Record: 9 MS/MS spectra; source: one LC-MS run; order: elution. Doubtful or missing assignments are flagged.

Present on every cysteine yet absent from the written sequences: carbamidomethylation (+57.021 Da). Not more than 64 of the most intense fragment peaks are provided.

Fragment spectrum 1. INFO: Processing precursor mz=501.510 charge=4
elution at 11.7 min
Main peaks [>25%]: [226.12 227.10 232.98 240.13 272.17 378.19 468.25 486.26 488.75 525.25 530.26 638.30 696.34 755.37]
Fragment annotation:
- y2+, 272.17
- y4+, 530.26
- b2-H2O+, 240.13
- y6++, 378.19
- PE internal, 227.10
- y6+, 755.37
- y12++, 696.34
- QP internal, 226.12
Peptide: EKPEKPGKPEQPQEEPR - probable, 90%
PTMs: none
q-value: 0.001

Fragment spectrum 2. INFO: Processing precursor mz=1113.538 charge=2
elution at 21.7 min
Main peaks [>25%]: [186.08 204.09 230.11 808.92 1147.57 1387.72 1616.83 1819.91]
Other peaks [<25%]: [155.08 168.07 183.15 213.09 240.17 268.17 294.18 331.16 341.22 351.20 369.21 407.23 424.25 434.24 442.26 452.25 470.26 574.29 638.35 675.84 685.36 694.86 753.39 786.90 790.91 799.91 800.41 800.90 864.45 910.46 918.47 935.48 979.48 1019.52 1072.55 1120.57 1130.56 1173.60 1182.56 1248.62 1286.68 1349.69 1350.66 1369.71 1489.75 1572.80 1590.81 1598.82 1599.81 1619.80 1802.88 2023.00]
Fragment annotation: no assignments
Peptide: none found

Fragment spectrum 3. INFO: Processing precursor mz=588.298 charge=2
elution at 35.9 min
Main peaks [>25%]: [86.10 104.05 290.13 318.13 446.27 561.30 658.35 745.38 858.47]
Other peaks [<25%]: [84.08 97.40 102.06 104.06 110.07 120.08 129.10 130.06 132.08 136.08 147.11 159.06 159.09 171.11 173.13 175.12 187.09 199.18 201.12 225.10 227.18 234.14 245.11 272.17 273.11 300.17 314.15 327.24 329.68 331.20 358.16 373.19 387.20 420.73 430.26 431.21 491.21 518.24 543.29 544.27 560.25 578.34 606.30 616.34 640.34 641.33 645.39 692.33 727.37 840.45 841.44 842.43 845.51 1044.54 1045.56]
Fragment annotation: no assignments
Peptide: none found

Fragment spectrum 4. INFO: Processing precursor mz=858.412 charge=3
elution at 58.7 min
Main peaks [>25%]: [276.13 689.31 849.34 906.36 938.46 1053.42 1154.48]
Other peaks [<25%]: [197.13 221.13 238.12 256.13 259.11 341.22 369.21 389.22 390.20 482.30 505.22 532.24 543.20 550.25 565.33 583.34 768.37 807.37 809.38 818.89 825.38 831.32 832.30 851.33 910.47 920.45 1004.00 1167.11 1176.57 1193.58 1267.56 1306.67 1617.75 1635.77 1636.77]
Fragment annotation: no assignments
Peptide: no reliable match

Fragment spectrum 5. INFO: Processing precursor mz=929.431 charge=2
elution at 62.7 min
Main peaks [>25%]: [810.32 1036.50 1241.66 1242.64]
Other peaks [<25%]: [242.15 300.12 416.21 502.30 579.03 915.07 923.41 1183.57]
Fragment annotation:
- y7+, 810.32
- y9+, 1036.50
- y10+, 1183.57
- PSD internal, 300.12
- y8+, 923.41
Peptide: DFPSDLFLLMETCGGR - probable, 90%
PTMs: only the fixed ones
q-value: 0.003

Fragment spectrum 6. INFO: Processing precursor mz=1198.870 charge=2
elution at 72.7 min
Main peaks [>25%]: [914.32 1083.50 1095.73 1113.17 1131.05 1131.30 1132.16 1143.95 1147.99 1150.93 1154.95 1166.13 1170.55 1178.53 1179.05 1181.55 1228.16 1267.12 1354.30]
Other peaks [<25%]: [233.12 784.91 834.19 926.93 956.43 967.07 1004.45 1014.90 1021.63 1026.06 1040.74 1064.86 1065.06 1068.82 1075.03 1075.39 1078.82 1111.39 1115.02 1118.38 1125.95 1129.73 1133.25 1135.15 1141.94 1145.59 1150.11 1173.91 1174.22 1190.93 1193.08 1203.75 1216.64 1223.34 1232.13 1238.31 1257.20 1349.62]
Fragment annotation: no assignments
Peptide: not identified

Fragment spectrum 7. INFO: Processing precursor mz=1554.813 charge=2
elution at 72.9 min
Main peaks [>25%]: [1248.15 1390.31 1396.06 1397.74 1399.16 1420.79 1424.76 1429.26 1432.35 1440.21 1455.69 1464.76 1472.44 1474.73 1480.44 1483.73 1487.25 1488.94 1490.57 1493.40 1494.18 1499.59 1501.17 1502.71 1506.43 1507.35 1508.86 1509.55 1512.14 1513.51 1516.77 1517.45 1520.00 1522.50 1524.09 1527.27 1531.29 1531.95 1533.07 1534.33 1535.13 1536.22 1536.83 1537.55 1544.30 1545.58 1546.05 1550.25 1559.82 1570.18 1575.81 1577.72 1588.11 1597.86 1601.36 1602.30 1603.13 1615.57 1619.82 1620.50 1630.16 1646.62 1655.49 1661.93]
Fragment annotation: no assignments
Peptide: not identified

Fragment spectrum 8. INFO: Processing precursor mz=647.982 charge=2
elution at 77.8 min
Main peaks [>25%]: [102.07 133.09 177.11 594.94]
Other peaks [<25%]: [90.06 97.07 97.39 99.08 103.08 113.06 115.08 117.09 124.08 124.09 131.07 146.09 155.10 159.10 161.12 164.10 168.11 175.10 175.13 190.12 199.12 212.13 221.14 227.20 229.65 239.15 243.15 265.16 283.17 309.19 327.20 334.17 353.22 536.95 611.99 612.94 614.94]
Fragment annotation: no assignments
Peptide: unassigned

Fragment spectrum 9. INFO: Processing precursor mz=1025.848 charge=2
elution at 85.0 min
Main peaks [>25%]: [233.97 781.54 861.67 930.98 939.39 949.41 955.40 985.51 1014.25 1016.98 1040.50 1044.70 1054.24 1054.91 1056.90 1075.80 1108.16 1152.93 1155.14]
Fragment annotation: no assignments
Peptide: no confident match

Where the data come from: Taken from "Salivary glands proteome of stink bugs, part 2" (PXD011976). The sample analysed here came from Nezara viridula. Salivary gland proteomes of two phytophagous stink bugs, the invasive brown marmorated stink bug and the native southern green stink bug, were characterised by LC-MS/MS to compare salivary protein functions relevant to plant-insect interactions. This part of the dataset holds the southern green stink bug sample. Enzyme: trypsin. Recorded on Q Exactive Plus.